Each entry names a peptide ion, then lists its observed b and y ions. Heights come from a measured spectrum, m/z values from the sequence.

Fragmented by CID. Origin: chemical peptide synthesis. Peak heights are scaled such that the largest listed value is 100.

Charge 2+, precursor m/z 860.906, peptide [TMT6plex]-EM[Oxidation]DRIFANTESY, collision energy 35
611.8080	14	b8^2+
621.2751	43	b3
726.8531	100	b10^2+
770.3692	71	b11^2+
1100.5371	86	y9

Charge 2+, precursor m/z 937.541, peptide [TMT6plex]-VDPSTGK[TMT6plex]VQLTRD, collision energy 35
329.2386	2	b1
444.2656	29	b2
623.8694	1	y9^2+
628.3503	1	b4
632.3362	1	y5
667.3855	1	y10^2+
685.9058	2	b9^2+
715.9119	100	y11^2+
731.4046	1	y6
742.4479	1	b10^2+
773.4254	1	y12^2+
792.9717	1	b11^2+
871.0223	12	b12^2+
1143.6774	1	b7
1145.6840	2	y8
1430.8164	36	y11
1545.8434	2	y12

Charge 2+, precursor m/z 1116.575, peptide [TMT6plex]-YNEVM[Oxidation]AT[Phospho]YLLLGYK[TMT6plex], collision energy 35
376.2757	21	y1
393.2336	5	b1
507.2765	6	b2
539.3391	11	y2
596.3605	44	y3
636.3190	22	b3
709.4446	31	y4
735.3875	28	b4
822.5287	37	y5
863.4404	1	y12^2+
882.4229	13	b5
920.4619	2	y13^2+
935.6127	22	y6
953.4600	17	b6
1098.6760	100	y7
1279.6901	4	y8
1297.5374	1	b8
1350.7272	6	y9
1410.6213	13	b9
1497.7626	8	y10
1523.7054	11	b10
1596.8309	5	y11
1636.7896	11	b11
1693.8110	3	b12
1725.8735	2	y12
1839.9165	4	y13
1856.8743	6	b13

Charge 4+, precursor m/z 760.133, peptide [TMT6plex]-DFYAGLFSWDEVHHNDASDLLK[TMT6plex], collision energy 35
376.2757	12	y1
489.3598	19	y2
602.4438	7	y3
621.3380	2	y9^2+
636.6531	1	y14^3+
655.3289	2	b3
665.6638	1	y15^3+
683.3215	3	b15^3+
689.8674	4	y10^2+
714.6866	4	y16^3+
717.4708	6	y4
721.6638	16	b16^3+
726.3660	2	b4
739.4017	6	y11^2+
745.3429	11	b17^3+
771.3885	1	y18^3+
774.3535	3	b18^3+
783.3875	6	b5
803.9230	1	y12^2+
804.5028	7	y5
812.6959	100	b19^3+
850.3906	40	b20^3+
861.4365	7	y13^2+
875.5400	2	y6
888.0852	8	b21^3+
896.4716	9	b6
898.9277	2	b13^2+
954.4761	6	y14^2+
967.4572	2	b14^2+
990.5669	2	y7
997.9921	9	y15^2+
1043.5399	2	b7
1071.5264	4	y16^2+
1081.9921	1	b16^2+
1130.5720	2	b8
1218.5402	2	b19^2+
1275.0822	1	b20^2+

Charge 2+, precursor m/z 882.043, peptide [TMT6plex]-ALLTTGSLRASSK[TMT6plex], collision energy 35
301.2073	37	b1
376.2757	28	y1
414.2914	54	b2
445.7847	11	y6^2+
463.3078	12	y2
489.3007	5	y7^2+
517.8114	3	y8^2+
527.3754	53	b3
550.3398	12	y3
568.3353	6	y9^2+
571.8584	11	b9^2+
607.3770	4	b10^2+
618.8591	4	y10^2+
621.3769	34	y4
628.4232	31	b4
650.8929	4	b11^2+
675.4011	6	y11^2+
694.4089	13	b12^2+
729.4708	15	b5
731.9432	23	y12^2+
777.4780	15	y5
786.4922	14	b6
873.5243	100	b7
890.5621	9	y6
977.5941	12	y7
986.6083	8	b8
1034.6156	38	y8
1135.6632	49	y9
1142.7095	17	b9
1213.7466	5	b10
1236.7109	72	y10
1300.7786	6	b11
1349.7950	42	y11
1387.8107	14	b12
1462.8790	27	y12

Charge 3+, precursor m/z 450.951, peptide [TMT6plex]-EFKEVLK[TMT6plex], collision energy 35
245.1835	8	y2^2+
294.7177	2	y3^2+
317.6917	5	b3^2+
359.2128	15	b1
376.2757	86	y1
382.2130	25	b4^2+
423.2865	7	y5^2+
431.7472	46	b5^2+
488.2893	26	b6^2+
489.3598	100	y2
496.8207	11	y6^2+
506.2812	22	b2
588.4282	36	y3
634.3762	37	b3
717.4708	7	y4
763.4188	9	b4

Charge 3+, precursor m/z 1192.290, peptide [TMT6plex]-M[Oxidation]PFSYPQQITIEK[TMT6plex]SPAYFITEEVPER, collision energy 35
401.2143	6	y3
500.2827	11	y4
629.3253	6	y5
859.4156	6	y7
871.4221	11	b5
948.0092	11	y14^2+
1012.5305	6	y15^2+
1019.5578	6	b13^2+
1063.0739	11	b14^2+
1069.0725	6	y16^2+
1119.5681	17	y9
1352.7234	44	y21^2+
1353.6685	17	y11
1450.7213	28	y12
1473.7719	6	b21^2+
1477.7711	11	y23^2+
1537.7533	22	y13
1587.8273	11	b23^2+
1599.8317	100	y25^2+
1700.8750	11	b25^2+

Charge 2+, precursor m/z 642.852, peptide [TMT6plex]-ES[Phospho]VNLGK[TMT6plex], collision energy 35
330.7157	1	y4^2+
359.2128	36	b1
376.2757	14	y1
433.2972	45	y2
526.2112	19	b2
546.3813	27	y3
625.2796	13	b3
660.4242	73	y4
739.3225	17	b4
759.4926	100	y5
852.4066	23	b5
909.4280	8	b6
926.4910	13	y6

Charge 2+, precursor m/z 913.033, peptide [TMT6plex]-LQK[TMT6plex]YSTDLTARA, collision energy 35
317.1932	3	y3
343.2543	12	b1
418.2408	3	y4
471.3128	10	b2
499.2511	5	y9^2+
531.3250	67	y5
590.3605	7	b6^2+
646.3519	9	y6
647.8740	22	b7^2+
677.8801	7	y10^2+
704.4160	10	b8^2+
741.9093	7	y11^2+
747.3995	10	y7
754.9399	28	b9^2+
790.4584	14	b10^2+
828.5707	21	b3
834.4316	38	y8
868.5090	100	b11^2+
991.6341	9	b4
997.4949	12	y9
1078.6661	5	b5
1179.7137	5	b6
1294.7407	97	b7
1354.7528	7	y10
1407.8248	3	b8
1482.8114	9	y11
1508.8724	2	b9
1579.9095	3	b10

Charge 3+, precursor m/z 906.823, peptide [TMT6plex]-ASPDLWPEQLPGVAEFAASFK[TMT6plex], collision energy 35
301.2073	4	b1
341.2103	1	y4^2+
376.2757	66	y1
388.2393	8	b2
450.2631	3	y6^2+
485.2921	1	b3
523.3442	100	y2
550.3029	3	y8^2+
600.3190	23	b4
610.3762	82	y3
628.3478	9	y10^2+
676.8742	47	y11^2+
681.4133	62	y4
713.4031	54	b5
733.4163	8	y12^2+
752.4504	39	y5
797.4456	8	y13^2+
861.9669	10	y14^2+
899.5188	43	y6
910.4932	8	y15^2+
996.5352	1	b7
1003.5329	7	y16^2+
1028.5614	23	y7
1099.5985	49	y8
1117.5884	1	y18^2+
1125.5778	6	b8
1166.1147	1	y19^2+
1198.6670	2	y9
1253.6364	17	b9
1255.6884	5	y10
1352.7412	41	y11
1366.7205	100	b10
1465.8252	3	y12
1619.8630	16	b13
1690.9001	2	b14
1722.9264	2	y14

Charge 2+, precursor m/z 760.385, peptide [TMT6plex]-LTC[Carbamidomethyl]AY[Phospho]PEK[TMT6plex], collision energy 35
343.2543	36	b1
376.2757	75	y1
444.3019	28	b2
505.3183	6	y2
538.7379	1	y6^2+
589.2617	4	y7^2+
602.3711	100	y3
604.3326	37	b3
675.3697	29	b4
845.4008	26	y4
916.4379	36	y5
918.3994	75	b5
1015.4521	2	b6
1076.4685	11	y6
1144.4948	46	b7
1177.5162	46	y7

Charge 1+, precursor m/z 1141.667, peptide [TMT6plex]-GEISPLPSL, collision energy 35
416.2343	16	b2
526.3235	2	y5
529.3184	19	b3
613.3555	2	y6
616.3503	45	b4
713.4031	7	b5
826.4872	100	b6
923.5400	2	b7
1010.5720	15	b8

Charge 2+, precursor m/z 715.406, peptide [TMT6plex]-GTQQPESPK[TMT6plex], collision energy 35
287.1917	3	b1
376.2757	20	y1
388.2393	7	b2
473.3285	51	y2
516.2979	26	b3
560.3605	38	y3
644.3565	87	b4
689.4031	8	y4
741.4092	2	b5
786.4559	100	y5
870.4518	38	b6
914.5145	6	y6
957.4839	30	b7
1042.5730	3	y7
1054.5366	2	b8
1143.6207	5	y8